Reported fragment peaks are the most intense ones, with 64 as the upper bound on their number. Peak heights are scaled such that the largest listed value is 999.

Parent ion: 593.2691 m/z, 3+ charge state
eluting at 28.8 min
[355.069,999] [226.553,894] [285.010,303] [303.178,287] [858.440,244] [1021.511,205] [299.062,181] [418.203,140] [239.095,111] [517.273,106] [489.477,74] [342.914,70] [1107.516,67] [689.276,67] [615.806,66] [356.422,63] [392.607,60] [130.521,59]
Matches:
* M(+15.99)SQADAHYGGNLVDGAR (prob. 90%)
Modifications: oxidation on M1
Matched intensity: 25%
Cleavages seen: 5 of 16
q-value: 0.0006
Measured neutral mass: 1776.785 Da
What each peak is: y3 (303.178); y4 (418.203); y5 (517.273); y9 (858.440); y10 (1021.511)

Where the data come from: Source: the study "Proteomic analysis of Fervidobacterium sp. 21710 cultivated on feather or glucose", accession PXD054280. Sample conditions: organism: Fervidobacterium sp; strain: DSM 21710; genome: CP126500. The sample was digested using trypsin. Spectrometer: Orbitrap Exploris 480.